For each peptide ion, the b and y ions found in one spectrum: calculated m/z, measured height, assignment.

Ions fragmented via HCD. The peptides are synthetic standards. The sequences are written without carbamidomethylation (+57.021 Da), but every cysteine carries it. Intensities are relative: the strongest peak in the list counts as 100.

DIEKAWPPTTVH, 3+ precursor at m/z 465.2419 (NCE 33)
156.077	100	y1
229.118	8	b2
255.145	7	y2
277.650	4	y5++
326.177	17	y6++
356.193	4	y3
372.190	1	b6++
457.241	6	y4
486.256	4	b4
554.293	25	y5
557.293	12	b5
651.346	15	y6
743.372	8	b6
837.425	1	y7
908.462	1	y8

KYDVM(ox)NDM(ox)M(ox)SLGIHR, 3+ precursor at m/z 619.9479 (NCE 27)
156.593	4	y2++
175.119	20	y1
213.135	1	y3++
241.645	7	y4++
292.166	7	b2
298.187	8	y5++
312.178	28	y2
327.152	1	b5++
341.703	8	y6++
384.173	1	b6++
407.193	9	b3
415.221	13	y7++
425.262	10	y3
441.687	18	b7++
482.283	100	y4
488.739	21	y8++
506.261	13	b4
515.204	23	b8++
546.252	8	y9++
588.722	17	b9++
595.367	41	y5
603.274	10	y10++
632.238	13	b10++
653.296	10	b5
676.791	13	y11++
682.399	48	y6
688.780	2	b11++
717.291	5	b12++
726.326	10	y12++
767.339	6	b6
783.839	19	y13++
829.435	18	y7
842.362	7	b14++
865.371	25	y14++
882.366	19	b7
976.470	3	y8
1029.402	11	b8
1091.497	1	y9
1176.437	2	b9
1205.540	1	y10
1263.469	3	b10
1376.553	1	b11
1433.575	1	b12
1546.659	1	b13

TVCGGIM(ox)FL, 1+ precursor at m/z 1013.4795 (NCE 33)
132.102	3	y1
201.123	24	b2
279.170	26	y2
361.154	23	b3
426.206	100	y3
475.197	35	b5
539.290	9	y4
588.281	21	b6
735.316	8	b7
813.363	12	y7

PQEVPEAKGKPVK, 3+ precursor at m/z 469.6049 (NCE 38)
147.113	76	y1
226.119	90	b2
343.234	75	y3
355.161	100	b3
364.245	23	y7++
454.230	69	b4
477.293	84	y9++
528.350	53	y5
656.445	23	y6
727.482	39	y7
856.525	15	y8
953.578	67	y9

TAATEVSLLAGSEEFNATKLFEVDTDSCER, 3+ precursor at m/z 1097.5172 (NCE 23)
173.092	14	b2
175.119	10	y1
244.129	13	b3
345.177	6	b4
474.219	15	b5
551.224	14	y4
573.288	16	b6
660.320	5	b7
749.846	7	y12++
767.299	11	y6
773.404	9	b8
800.370	4	y13++
835.888	4	y14++
882.326	12	y7
886.488	16	b9
892.910	8	y15++
957.525	9	b10
981.394	12	y8
1095.486	9	y18++
1110.437	12	y9
1139.002	21	y19++
1167.513	100	y20++
1203.032	93	y21++
1257.505	14	y10
1259.574	69	y22++
1316.116	23	y23++
1359.632	71	y24++
1370.589	6	y11
1409.166	30	y25++
1473.687	14	y26++
1498.684	5	y12
1506.732	7	b15
1524.211	11	y27++
1559.730	9	y28++

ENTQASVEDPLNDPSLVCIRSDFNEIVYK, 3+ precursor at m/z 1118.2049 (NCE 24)
147.113	2	y1
244.093	6	b2
310.176	7	y2
345.140	5	b3
409.245	6	y3
473.199	10	b4
522.329	3	y4
544.236	22	b5
631.268	8	b6
635.825	3	y10++
692.367	1	y11++
730.337	8	b7
772.382	15	y12++
821.917	6	y13++
859.379	5	b8
878.459	1	y14++
912.483	3	y7
921.975	2	y15++
970.501	64	y16++
974.406	12	b9
1028.014	16	y17++
1085.036	13	y18++
1141.578	2	y19++
1184.543	2	b11
1190.104	100	y20++
1247.618	40	y21++
1298.586	2	b12
1312.139	54	y22++
1361.673	22	y23++
1405.189	49	y24++
1413.613	2	b13
1440.708	25	y25++
1504.737	3	y26++
1555.261	3	y27++
1939.995	6	y16

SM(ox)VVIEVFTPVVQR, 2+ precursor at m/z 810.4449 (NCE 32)
175.119	10	y1
235.075	89	b2
303.178	5	y2
334.143	100	b3
402.246	5	y3
433.212	44	b4
546.296	9	b5
598.367	36	y5
675.338	9	b6
699.415	30	y6
774.407	4	b7
846.483	67	y7
921.475	1	b8
945.552	47	y8
1074.594	78	y9
1119.575	2	b10
1187.678	81	y10
1286.747	30	y11
1385.815	12	y12

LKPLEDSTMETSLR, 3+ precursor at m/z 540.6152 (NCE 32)
175.119	13	y1
188.121	1	y3++
238.645	2	y4++
242.186	17	b2
288.203	6	y2
303.166	1	y5++
339.239	1	b3
348.700	2	b6++
368.687	5	y6++
375.235	24	y3
392.216	1	b7++
419.210	1	y7++
442.740	1	b8++
452.323	1	b4
476.283	76	y4
581.366	2	b5
605.325	100	y5
623.305	1	b11++
641.303	1	y11++
689.830	9	y12++
696.393	4	b6
736.366	45	y6
753.877	2	y13++
783.425	5	b7
837.413	9	y7
884.472	14	b8
924.445	5	y8
1015.513	3	b9
1039.472	4	y9
1144.555	1	b10
1168.515	7	y10
1245.603	1	b11
1281.599	2	y11

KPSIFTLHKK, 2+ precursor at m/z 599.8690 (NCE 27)
147.113	88	y1
226.155	24	b2
275.208	32	y2
412.267	18	y3
462.769	17	b8++
526.816	96	b9++
535.821	100	y9++
773.467	27	y6
973.583	30	y8
1070.636	65	y9

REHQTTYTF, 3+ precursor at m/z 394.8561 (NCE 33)
166.086	100	y1
212.109	8	b3++
267.134	11	y2
276.138	44	b4++
286.151	15	b2
326.662	36	b5++
377.186	15	b6++
423.210	72	b3
551.268	26	b4
652.316	11	b5
753.364	20	b6
916.427	4	b7